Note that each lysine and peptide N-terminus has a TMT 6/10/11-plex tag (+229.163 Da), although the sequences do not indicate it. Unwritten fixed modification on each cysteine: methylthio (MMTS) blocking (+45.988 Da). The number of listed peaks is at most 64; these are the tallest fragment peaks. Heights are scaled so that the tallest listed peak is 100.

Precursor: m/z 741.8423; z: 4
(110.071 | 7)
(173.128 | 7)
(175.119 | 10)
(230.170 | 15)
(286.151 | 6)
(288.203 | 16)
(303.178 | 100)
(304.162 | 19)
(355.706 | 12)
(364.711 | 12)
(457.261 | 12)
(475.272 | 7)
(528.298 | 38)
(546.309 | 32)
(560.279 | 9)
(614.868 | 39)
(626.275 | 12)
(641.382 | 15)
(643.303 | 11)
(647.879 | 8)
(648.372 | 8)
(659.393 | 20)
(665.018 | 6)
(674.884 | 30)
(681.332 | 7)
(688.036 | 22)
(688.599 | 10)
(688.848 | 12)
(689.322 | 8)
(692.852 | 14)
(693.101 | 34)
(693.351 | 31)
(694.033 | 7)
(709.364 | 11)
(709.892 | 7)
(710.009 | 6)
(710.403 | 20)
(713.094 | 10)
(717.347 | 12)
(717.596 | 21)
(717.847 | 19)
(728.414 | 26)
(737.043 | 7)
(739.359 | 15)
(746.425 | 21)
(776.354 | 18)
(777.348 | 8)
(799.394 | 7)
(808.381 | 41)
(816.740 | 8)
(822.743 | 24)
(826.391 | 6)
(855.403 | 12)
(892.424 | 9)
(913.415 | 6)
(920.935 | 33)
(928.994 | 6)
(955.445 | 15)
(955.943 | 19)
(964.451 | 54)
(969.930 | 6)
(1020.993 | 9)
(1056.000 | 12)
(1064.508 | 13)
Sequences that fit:
- SAS[+79.9663]ALSISGGEEKS[+79.9663]EHSEAADQR (about even)
- S[+79.9663]ASALSISGGEEKS[+79.9663]EHSEAADQR (about even)
Ions assigned (first sequence): immonium H = 110.071, y1 = 175.119, cleaved tag = 230.170, y2-NH3 = 286.151, y2 = 303.178, b3-H3PO4 = 457.261, b4-H3PO4 = 528.298, y5 = 560.279, b4 = 626.275, b5-H3PO4 = 641.382, y6 = 689.322, parent-H3PO4^4 = 717.347, parent-H3PO4^4 M+1 = 717.596, parent-H3PO4^4 M+2 = 717.847, b6-H3PO4 = 728.414, b5 = 739.359, y7 = 776.354, y12-H3PO4^2 = 799.394, b6-H2O = 808.381, b6 = 826.391, y14-H3PO4^2 = 892.424, y8 = 913.415, y15-H3PO4^2 = 920.935, y16-H3PO4^2 = 964.451, y15^2 = 969.930, y17-H3PO4^2 = 1020.993, y18-H3PO4^2 = 1064.508

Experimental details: The sample material stems from Mus musculus. Conditions of this sample: strain: C57BL/6J; material: quadriceps muscle; extract: TiO2 phosphopeptide enrichment (acetyl-lysine flow-through); sex: male; mixed groups: young, aged, aged + Corylin, pooled reference. Enzymatic digestion was performed using trypsin. The instrument in this experiment was Orbitrap Fusion Lumos.